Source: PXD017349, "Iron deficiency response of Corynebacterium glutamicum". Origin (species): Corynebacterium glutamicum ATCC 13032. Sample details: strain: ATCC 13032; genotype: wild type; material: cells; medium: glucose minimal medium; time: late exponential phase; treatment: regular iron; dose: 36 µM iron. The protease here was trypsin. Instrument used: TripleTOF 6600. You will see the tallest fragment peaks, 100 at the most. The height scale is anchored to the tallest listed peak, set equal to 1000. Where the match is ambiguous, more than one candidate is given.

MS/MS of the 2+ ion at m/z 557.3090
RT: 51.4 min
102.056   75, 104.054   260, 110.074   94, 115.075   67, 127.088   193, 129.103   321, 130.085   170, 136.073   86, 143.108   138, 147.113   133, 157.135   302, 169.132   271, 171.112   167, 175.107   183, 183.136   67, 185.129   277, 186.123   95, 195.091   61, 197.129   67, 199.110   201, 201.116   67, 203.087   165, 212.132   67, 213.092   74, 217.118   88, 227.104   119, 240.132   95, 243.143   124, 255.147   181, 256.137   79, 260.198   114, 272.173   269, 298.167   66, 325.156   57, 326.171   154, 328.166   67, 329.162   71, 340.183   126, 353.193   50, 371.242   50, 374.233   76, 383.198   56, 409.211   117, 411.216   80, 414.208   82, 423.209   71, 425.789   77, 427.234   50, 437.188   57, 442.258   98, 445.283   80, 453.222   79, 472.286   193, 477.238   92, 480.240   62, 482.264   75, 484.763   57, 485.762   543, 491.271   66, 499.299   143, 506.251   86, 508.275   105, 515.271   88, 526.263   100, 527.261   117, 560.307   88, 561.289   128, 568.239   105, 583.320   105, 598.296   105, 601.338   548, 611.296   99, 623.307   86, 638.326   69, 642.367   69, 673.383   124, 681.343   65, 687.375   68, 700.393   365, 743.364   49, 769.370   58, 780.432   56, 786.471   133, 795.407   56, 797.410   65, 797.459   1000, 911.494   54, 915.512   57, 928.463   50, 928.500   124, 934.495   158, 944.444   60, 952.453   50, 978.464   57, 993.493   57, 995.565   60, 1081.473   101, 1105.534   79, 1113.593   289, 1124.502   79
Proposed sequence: TPELLDANIK (90%)
Modifications: none
Chemical formula: C49H84N12O17
Calculated mass: 1112.6077 Da
Mass error: -3.9 ppm
Explained intensity: 14%
Bonds covered: 8 of 9
Protein match: Methionine synthase II (Cobalamin-independent) (Cgl2129, Q8NNQ9)
Observed mass: 1112.603 Da
Fragment assignments: 147.113 (y(1)), 260.198 (y(2)), 374.233 (y(3)), 445.283 (y(4)), 560.307 (y(5)), 673.383 (y(6)), 786.471 (y(7)), 915.512 (y(8)), 199.110 (b(2)), 129.103 (y(1)-H2O), 130.085 (y(1)-NH3), 171.112 (a(2)), 102.056 (immonium E)